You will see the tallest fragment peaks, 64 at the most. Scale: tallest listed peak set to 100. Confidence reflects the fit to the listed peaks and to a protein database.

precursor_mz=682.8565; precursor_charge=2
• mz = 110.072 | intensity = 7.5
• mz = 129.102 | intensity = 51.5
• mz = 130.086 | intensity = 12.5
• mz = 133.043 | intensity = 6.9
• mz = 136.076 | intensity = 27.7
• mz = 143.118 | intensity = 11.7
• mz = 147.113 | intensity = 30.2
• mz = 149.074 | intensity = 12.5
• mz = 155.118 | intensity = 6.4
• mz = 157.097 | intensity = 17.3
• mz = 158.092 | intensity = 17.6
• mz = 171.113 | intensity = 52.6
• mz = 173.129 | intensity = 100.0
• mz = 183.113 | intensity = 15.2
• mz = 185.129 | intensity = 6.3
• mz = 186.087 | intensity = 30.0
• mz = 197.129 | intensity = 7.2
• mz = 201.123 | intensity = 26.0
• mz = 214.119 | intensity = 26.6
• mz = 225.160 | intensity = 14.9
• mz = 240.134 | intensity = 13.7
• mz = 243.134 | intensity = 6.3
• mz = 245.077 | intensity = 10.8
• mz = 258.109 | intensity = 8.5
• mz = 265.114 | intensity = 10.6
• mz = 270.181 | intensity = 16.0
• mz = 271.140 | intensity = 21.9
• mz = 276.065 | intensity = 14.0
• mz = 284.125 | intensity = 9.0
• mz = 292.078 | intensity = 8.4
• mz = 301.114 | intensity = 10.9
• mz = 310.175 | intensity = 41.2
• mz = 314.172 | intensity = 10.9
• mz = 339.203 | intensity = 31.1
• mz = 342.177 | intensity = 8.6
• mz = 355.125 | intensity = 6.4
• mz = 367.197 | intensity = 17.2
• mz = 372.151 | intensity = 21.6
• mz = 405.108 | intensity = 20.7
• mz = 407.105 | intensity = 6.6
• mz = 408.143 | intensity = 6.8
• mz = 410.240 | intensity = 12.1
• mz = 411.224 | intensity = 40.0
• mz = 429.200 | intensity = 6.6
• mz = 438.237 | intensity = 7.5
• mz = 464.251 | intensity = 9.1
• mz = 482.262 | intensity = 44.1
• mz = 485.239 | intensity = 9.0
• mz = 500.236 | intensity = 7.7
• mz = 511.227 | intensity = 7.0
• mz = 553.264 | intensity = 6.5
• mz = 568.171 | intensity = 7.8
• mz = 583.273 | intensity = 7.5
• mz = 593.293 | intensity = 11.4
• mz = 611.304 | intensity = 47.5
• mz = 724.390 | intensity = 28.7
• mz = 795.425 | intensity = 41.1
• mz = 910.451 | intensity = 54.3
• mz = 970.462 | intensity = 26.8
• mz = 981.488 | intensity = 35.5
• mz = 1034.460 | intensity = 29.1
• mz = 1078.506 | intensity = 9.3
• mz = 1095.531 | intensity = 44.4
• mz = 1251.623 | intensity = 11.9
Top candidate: LGVNADAIEATYK (confidence 99%)
Modifications: none; Calculated monoisotopic mass: 1363.6983 Da; Precursor mass error: +0.1 ppm; Cleavages seen: 12 of 12; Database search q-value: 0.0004; Protein: Large ribosomal subunit protein uL18 (LOC118262797, A0A2H1W0H4); Organism: Spodoptera frugiperda; Stretches of unproven order: none
Fragment matches:
• mz = 110.072 | intensity = 7.5 | annotation = unknown
• mz = 129.102 | intensity = 51.5 | annotation = y1-H2O
• mz = 130.086 | intensity = 12.5 | annotation = y1-NH3
• mz = 133.043 | intensity = 6.9 | annotation = unknown
• mz = 136.076 | intensity = 27.7 | annotation = Imm-Y
• mz = 143.118 | intensity = 11.7 | annotation = a2
• mz = 147.113 | intensity = 30.2 | annotation = y1
• mz = 149.074 | intensity = 12.5 | annotation = unknown
• mz = 155.118 | intensity = 6.4 | annotation = unknown
• mz = 157.097 | intensity = 17.3 | annotation = GV internal
• mz = 158.092 | intensity = 17.6 | annotation = NA-CO internal
• mz = 171.113 | intensity = 52.6 | annotation = b2
• mz = 173.129 | intensity = 100.0 | annotation = unknown
• mz = 183.113 | intensity = 15.2 | annotation = unknown
• mz = 185.129 | intensity = 6.3 | annotation = AI internal
• mz = 186.087 | intensity = 30.0 | annotation = NA internal
• mz = 197.129 | intensity = 7.2 | annotation = unknown
• mz = 201.123 | intensity = 26.0 | annotation = unknown
• mz = 214.119 | intensity = 26.6 | annotation = VN internal
• mz = 225.160 | intensity = 14.9 | annotation = unknown
• mz = 240.134 | intensity = 13.7 | annotation = unknown
• mz = 243.134 | intensity = 6.3 | annotation = IE internal
• mz = 245.077 | intensity = 10.8 | annotation = unknown
• mz = 258.109 | intensity = 8.5 | annotation = ADA internal
• mz = 265.114 | intensity = 10.6 | annotation = unknown
• mz = 270.181 | intensity = 16.0 | annotation = b3
• mz = 271.140 | intensity = 21.9 | annotation = GVN internal
• mz = 276.065 | intensity = 14.0 | annotation = unknown
• mz = 284.125 | intensity = 9.0 | annotation = unknown
• mz = 292.078 | intensity = 8.4 | annotation = unknown
• mz = 301.114 | intensity = 10.9 | annotation = NAD internal
• mz = 310.175 | intensity = 41.2 | annotation = y2
• mz = 314.172 | intensity = 10.9 | annotation = AIE internal
• mz = 339.203 | intensity = 31.1 | annotation = unknown
• mz = 342.177 | intensity = 8.6 | annotation = GVNA internal
• mz = 355.125 | intensity = 6.4 | annotation = unknown
• mz = 367.197 | intensity = 17.2 | annotation = b4-NH3
• mz = 372.151 | intensity = 21.6 | annotation = NADA internal
• mz = 405.108 | intensity = 20.7 | annotation = unknown
• mz = 407.105 | intensity = 6.6 | annotation = unknown
• mz = 408.143 | intensity = 6.8 | annotation = unknown
• mz = 410.240 | intensity = 12.1 | annotation = unknown
• mz = 411.224 | intensity = 40.0 | annotation = y3
• mz = 429.200 | intensity = 6.6 | annotation = DAIE internal
• mz = 438.237 | intensity = 7.5 | annotation = b5-NH3
• mz = 464.251 | intensity = 9.1 | annotation = y4-H2O
• mz = 482.262 | intensity = 44.1 | annotation = y4
• mz = 485.239 | intensity = 9.0 | annotation = unknown
• mz = 500.236 | intensity = 7.7 | annotation = unknown
• mz = 511.227 | intensity = 7.0 | annotation = unknown
• mz = 553.264 | intensity = 6.5 | annotation = b6-NH3
• mz = 568.171 | intensity = 7.8 | annotation = unknown
• mz = 583.273 | intensity = 7.5 | annotation = unknown
• mz = 593.293 | intensity = 11.4 | annotation = y5-H2O
• mz = 611.304 | intensity = 47.5 | annotation = y5
• mz = 724.390 | intensity = 28.7 | annotation = y6
• mz = 795.425 | intensity = 41.1 | annotation = y7
• mz = 910.451 | intensity = 54.3 | annotation = y8
• mz = 970.462 | intensity = 26.8 | annotation = unknown
• mz = 981.488 | intensity = 35.5 | annotation = y9
• mz = 1034.460 | intensity = 29.1 | annotation = unknown
• mz = 1078.506 | intensity = 9.3 | annotation = y10-NH3
• mz = 1095.531 | intensity = 44.4 | annotation = y10
• mz = 1251.623 | intensity = 11.9 | annotation = y12

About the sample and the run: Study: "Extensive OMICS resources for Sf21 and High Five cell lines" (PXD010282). Species in the dataset: Spodoptera frugiperda and Trichoplusia ni. Conditions of this sample: strain: Sf21; material: cells; extract: tryptic peptides, high pH reversed-phase prefractionated; method: MaxQuant Andromeda peak list, HCD FTMS. Proteins were cut into peptides with trypsin. Fragment peaks have been charge-reduced to 1+ wherever their charge could be determined.